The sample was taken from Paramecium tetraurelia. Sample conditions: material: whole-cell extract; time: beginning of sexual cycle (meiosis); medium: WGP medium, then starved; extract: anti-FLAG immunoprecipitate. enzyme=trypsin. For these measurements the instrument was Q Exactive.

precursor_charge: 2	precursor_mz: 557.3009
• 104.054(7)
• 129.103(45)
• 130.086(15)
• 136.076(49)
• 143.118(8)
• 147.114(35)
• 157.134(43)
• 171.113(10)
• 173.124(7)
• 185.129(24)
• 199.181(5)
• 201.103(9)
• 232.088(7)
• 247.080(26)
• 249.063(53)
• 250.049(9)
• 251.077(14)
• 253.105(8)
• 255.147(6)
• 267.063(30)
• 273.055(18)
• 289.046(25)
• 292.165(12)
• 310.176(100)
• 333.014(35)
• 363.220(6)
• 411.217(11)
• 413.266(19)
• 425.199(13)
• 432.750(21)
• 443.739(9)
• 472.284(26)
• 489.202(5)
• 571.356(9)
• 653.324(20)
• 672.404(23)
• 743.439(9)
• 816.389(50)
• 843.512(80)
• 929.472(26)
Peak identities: y1-18 129.10 | y1-17 130.09 | immonium Y 136.08 | y1 147.11 | a2 157.13 | b2 185.13 | y2-18 292.17 | y2 310.18 | y5 653.32 | y6 816.39 | y7 929.47
Peptide call: ALIYNQTYK
Est. probability: 99%
Mods: none
Chemical formula: C52H80N12O15
Calculated monoisotopic mass: 1112.5866 Da
Intensity explained: 45%
Bonds covered: 5 of 8
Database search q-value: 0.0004
Order not shown by the fragments: A1-L2, N5-T7